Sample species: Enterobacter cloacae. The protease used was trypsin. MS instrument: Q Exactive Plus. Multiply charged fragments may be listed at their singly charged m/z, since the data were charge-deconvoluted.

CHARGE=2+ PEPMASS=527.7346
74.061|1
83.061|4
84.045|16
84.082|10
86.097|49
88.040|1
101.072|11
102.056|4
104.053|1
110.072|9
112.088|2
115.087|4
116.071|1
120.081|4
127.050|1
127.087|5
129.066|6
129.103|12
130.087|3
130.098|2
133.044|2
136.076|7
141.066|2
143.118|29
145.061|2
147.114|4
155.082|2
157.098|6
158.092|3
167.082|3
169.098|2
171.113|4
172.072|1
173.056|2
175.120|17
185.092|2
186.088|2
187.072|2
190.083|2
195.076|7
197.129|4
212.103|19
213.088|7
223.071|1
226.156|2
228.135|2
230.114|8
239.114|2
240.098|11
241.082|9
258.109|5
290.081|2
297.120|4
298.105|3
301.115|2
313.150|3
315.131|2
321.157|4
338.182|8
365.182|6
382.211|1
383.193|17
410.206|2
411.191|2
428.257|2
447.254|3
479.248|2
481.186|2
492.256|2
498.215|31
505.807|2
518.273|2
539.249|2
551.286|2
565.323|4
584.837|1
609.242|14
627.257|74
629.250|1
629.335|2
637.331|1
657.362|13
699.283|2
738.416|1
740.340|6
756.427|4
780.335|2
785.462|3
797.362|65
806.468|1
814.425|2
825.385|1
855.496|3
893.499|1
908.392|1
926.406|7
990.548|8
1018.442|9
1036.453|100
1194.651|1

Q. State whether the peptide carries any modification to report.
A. Yes; carbamidomethylation on C6.

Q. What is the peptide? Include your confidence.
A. QEGIEC[+57.0215]YR
Estimated confidence: very high, 99%

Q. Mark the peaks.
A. y1 +R at 175.120 | y2 +Y at 338.182 | y3 +C[+57.0215] at 498.215 | y4 +E at 627.257 | y5 +I at 740.340 | y6 +G at 797.362 | y7 +E at 926.406 | b2 +QE at 258.109 | b3 +G at 315.131 | y1-NH3 at 158.092 | y2-NH3 at 321.157 | y3-NH3 at 481.186 | y4-H2O at 609.242 | y6-NH3 at 780.335 | y7-H2O at 908.392 | b2-H2O at 240.098 | b2-NH3 at 241.082 | b3-H2O at 297.120 | b3-NH3 at 298.105 | b4-H2O at 410.206 | b4-NH3 at 411.191 | b5-H2O at 539.249 | b6-H2O at 699.283 | a1 at 101.072 | a2 at 230.114 | internal GI-CO at 143.118 | internal GI at 171.113 | internal EG at 187.072 | internal EC[+57.0215] at 290.081 | imm(E-H2O) at 84.045 | imm(L/I) at 86.097 | imm(E) at 102.056 | imm(R-NH3) at 112.088 | imm(C(cam)) at 133.044 | imm(Y) at 136.076